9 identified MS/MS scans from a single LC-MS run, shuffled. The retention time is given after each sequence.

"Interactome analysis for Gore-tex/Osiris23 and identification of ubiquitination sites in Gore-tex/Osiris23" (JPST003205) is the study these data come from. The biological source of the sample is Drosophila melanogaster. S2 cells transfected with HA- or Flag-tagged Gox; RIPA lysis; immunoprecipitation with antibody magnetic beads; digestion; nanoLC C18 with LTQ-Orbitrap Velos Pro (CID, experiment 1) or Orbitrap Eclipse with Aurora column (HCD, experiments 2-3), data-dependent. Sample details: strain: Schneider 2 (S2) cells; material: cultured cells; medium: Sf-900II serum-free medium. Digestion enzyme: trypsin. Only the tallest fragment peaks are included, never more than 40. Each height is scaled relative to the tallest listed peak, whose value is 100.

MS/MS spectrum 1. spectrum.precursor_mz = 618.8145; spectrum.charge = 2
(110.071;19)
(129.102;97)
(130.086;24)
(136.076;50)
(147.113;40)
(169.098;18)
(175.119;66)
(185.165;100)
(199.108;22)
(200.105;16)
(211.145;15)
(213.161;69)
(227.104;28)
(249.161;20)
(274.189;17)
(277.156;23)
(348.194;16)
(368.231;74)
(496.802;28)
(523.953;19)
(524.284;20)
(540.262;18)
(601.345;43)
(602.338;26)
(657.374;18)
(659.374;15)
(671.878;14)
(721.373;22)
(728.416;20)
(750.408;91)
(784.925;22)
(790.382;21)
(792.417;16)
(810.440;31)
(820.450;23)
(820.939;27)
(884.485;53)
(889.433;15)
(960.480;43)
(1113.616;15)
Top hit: IYAVQESGDVR
Estimated confidence: confident, 99%
Identified fragments: 136.076 immonium Y, 175.119 y1, 249.161 a2, 274.189 y2, 277.156 b2, 348.194 b3, 960.480 y9
RT (min): 23.4

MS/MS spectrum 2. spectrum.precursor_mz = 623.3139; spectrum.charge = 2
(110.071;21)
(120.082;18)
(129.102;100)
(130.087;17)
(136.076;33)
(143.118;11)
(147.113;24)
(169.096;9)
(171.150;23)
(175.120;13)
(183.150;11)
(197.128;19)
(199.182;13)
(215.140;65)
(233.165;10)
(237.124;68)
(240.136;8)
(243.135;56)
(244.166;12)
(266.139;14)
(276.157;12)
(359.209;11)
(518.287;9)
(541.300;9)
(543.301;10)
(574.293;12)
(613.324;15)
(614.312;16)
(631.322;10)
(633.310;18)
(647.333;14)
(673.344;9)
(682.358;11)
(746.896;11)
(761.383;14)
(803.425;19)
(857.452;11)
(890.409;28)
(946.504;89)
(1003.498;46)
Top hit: LELEQDLEEK
Estimated confidence: confident, 99%
Identified fragments: 129.102 y1-H2O, 130.087 y1-NH3, 147.113 y1, 215.140 a2, 243.135 b2, 276.157 y2, 518.287 y4, 613.324 b5, 614.312 parent-H2O++, 633.310 y5, 761.383 y6, 890.409 y7, 1003.498 y8
RT (min): 30.2

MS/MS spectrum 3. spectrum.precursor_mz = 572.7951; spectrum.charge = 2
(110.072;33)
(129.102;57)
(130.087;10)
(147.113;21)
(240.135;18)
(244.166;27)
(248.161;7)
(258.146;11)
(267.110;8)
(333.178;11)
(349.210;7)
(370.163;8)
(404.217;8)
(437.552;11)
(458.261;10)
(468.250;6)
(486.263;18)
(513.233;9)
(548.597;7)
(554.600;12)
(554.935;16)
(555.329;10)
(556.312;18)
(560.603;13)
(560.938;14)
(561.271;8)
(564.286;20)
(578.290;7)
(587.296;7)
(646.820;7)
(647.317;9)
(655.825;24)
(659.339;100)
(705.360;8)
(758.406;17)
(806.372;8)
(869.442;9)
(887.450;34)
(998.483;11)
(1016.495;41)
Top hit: KEEVPSAAGEK
Estimated confidence: confident, 99%
Identified fragments: 129.102 y1-H2O, 130.087 y1-NH3, 147.113 y1, 240.135 b2-H2O, 258.146 b2, 333.178 y3, 370.163 b3-NH3, 404.217 y4, 458.261 a4, 468.250 b4-H2O, 486.263 b4, 513.233 int. PSAAGE, 564.286 parent-NH3++, 659.339 y7, 758.406 y8, 869.442 b9, 887.450 y9, 998.483 b10, 1016.495 y10
RT (min): 14.7

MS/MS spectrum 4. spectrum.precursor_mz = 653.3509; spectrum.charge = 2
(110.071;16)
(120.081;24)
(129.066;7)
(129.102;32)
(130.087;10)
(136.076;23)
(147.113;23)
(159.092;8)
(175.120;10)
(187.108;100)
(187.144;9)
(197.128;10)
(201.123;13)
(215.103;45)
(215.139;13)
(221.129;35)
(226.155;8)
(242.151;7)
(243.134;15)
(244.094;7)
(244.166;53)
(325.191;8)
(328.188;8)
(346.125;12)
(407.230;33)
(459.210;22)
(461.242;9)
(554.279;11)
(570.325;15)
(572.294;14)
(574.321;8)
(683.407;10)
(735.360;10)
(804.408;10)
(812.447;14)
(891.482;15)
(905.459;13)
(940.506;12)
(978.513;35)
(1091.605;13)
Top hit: DVLSEELLYPK
Estimated confidence: confident, 99%
Identified fragments: 129.102 y1-H2O, 130.087 y1-NH3, 136.076 immonium Y, 147.113 y1, 187.108 a2, 201.123 int. LS, 215.103 b2, 215.139 int. EL-CO, 226.155 y2-H2O, 243.134 int. EL, 244.166 y2, 328.188 b3, 346.125 int. SEE, 407.230 y3, 459.210 int. LSEE, 891.482 y7, 978.513 y8, 1091.605 y9
RT (min): 37.4

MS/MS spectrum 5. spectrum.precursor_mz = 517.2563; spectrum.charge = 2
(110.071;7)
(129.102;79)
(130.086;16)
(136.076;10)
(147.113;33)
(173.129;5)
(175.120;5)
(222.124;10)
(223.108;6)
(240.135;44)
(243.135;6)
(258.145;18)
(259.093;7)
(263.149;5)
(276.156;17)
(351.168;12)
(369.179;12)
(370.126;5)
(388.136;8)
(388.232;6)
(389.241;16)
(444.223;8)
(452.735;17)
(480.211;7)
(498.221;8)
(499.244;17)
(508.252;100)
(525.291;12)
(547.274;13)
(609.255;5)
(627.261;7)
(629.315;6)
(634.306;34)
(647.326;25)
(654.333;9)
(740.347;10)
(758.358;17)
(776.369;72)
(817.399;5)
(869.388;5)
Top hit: EKEEELEK
Estimated confidence: confident, 99%
Identified fragments: 129.102 y1-H2O, 130.086 y1-NH3, 147.113 y1, 240.135 b2-H2O, 243.135 int. EL, 258.145 b2, 259.093 int. EE, 276.156 y2, 369.179 b3-H2O, 370.126 int. EEE-H2O, 388.136 int. EEE, 389.241 y3, 444.223 y7-NH3++, 452.735 y7++, 498.221 b4-H2O, 508.252 parent-H2O++, 627.261 b5-H2O, 629.315 y5-H2O, 647.326 y5, 740.347 b6-H2O, 758.358 b6, 776.369 y6, 869.388 b7-H2O
RT (min): 13.1

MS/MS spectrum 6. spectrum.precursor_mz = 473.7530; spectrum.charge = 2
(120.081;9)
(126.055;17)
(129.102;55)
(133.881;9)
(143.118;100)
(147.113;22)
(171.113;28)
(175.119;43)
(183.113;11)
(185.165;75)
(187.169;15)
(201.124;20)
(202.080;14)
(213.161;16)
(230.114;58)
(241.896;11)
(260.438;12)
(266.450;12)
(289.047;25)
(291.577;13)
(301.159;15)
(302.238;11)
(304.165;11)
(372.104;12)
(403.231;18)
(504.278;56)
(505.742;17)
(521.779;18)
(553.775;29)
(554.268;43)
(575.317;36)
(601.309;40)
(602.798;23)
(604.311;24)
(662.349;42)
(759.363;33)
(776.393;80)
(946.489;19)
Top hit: GLNSATVER
Estimated confidence: confident, 99%
Identified fragments: 143.118 a2, 171.113 b2, 175.119 y1, 183.113 int. TV-H2O, 201.124 int. TV, 304.165 y2, 403.231 y3, 504.278 y4, 575.317 y5, 662.349 y6, 759.363 y7-NH3, 776.393 y7
RT (min): 18.1

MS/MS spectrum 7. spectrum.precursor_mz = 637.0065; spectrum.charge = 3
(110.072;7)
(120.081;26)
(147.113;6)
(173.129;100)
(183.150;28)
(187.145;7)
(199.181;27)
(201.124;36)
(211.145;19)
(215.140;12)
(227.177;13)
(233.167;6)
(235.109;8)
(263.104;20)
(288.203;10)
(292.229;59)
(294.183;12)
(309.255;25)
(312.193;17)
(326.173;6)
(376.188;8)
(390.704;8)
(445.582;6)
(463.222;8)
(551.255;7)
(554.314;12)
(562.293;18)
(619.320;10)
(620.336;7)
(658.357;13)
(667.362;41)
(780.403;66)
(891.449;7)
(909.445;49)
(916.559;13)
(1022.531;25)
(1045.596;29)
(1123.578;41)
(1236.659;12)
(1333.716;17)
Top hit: SLFDLPLTIEPEHELR
Estimated confidence: confident, 99%
Identified fragments: 110.072 immonium H, 120.081 immonium F, 173.129 a2, 183.150 int. LP-CO, 187.145 int. LT-CO, 201.124 b2, 211.145 int. LP, 215.140 int. LT, 235.109 int. FD-CO, 263.104 int. FD, 288.203 y2, 294.183 int. PLT-H2O, 312.193 int. PLT, 326.173 int. DLP, 376.188 int. LFD, 390.704 y6++, 463.222 b4, 562.293 y9++, 658.357 y11-H2O++, 667.362 y11++, 780.403 y6, 909.445 y7, 1022.531 y8, 1123.578 y9, 1236.659 y10, 1333.716 y11
RT (min): 40.4

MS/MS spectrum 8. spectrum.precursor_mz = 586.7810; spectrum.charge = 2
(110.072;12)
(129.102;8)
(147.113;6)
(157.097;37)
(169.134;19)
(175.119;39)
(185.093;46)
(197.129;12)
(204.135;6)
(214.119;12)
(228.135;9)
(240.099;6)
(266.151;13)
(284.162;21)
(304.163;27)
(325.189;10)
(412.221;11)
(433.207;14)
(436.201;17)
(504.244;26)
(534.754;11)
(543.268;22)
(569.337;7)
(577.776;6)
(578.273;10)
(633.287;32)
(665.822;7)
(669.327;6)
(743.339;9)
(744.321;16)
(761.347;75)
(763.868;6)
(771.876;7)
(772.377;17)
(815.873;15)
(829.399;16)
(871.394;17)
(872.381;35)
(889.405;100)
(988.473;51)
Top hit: SPVQQEAEER
Estimated confidence: confident, 99%
Identified fragments: 157.097 a2, 169.134 int. PV-CO, 175.119 y1, 185.093 b2, 197.129 int. PV, 228.135 int. VQ, 266.151 b3-H2O, 284.162 b3, 304.163 y2, 325.189 int. PVQ, 412.221 b4, 433.207 y3, 436.201 y7-H2O++, 504.244 y4, 534.754 y9-NH3++, 543.268 y9++, 577.776 parent-H2O++, 578.273 parent-NH3++, 633.287 y5, 669.327 b6, 743.339 y6-H2O, 744.321 y6-NH3, 761.347 y6, 871.394 y7-H2O, 872.381 y7-NH3, 889.405 y7, 988.473 y8
RT (min): 15.4

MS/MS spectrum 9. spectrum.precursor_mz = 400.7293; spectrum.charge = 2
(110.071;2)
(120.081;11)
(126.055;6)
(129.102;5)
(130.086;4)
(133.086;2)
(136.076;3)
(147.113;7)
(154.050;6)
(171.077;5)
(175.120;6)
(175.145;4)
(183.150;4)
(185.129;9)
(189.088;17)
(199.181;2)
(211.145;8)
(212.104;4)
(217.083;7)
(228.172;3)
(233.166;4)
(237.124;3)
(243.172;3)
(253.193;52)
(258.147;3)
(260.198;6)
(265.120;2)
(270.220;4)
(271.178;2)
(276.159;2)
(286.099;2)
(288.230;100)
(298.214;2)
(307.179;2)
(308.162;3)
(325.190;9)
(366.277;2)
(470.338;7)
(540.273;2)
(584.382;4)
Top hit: SENPLIK
Estimated confidence: fairly confident, 95%
Identified fragments: 129.102 y1-H2O, 130.086 y1-NH3, 147.113 y1, 189.088 a2, 217.083 b2, 243.172 y2-NH3, 260.198 y2, 470.338 y4, 584.382 y5
RT (min): 23.2